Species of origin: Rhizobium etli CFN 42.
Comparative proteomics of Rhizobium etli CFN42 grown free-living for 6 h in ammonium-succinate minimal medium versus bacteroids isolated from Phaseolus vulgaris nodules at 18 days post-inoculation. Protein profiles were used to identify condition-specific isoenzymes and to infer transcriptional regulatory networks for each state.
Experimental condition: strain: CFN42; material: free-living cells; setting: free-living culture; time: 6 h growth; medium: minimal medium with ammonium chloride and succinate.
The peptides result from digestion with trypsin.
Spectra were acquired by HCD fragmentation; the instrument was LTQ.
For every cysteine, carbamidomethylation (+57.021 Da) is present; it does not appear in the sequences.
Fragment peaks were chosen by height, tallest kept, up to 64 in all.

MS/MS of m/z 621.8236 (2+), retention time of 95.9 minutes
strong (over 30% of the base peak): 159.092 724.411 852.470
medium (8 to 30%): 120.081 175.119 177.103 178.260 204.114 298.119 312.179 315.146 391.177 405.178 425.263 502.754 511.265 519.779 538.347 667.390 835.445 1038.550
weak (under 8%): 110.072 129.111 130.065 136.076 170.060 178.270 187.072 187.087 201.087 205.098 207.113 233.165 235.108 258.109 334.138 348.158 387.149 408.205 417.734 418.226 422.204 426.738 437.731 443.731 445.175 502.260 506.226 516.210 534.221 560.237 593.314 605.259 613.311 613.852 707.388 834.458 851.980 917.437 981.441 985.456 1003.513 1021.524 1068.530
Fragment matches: [(110.072, "imm H"), (120.081, "imm F"), (159.092, "imm W"), (175.119, "y1"), (177.103, "a2"), (187.072, "internal GE"), (187.087, "b2-H2O"), (205.098, "b2"), (312.179, "y2"), (315.146, "internal WQ"), (391.177, "b3"), (417.734, "y7-H2O^2"), (418.226, "y7-NH3^2"), (425.263, "y3"), (426.738, "y7^2"), (511.265, "y8-NH3^2"), (519.779, "y8^2"), (538.347, "y4"), (593.314, "y9^2"), (613.311, "precursor-NH3^2"), (667.390, "y5"), (707.388, "y6-NH3"), (724.411, "y6"), (834.458, "y7-H2O"), (835.445, "y7-NH3"), (852.470, "y7"), (1021.524, "y8-NH3"), (1038.550, "y8"), (1068.530, "b9")]
Ranking:
1. GFWQGEIIHR | 0.99
Modified residues: none | Calculated monoisotopic mass: 1241.6305 Da | Cleavages seen: 9 of 9 | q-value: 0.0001 | Precursor neutral mass: 1241.633 Da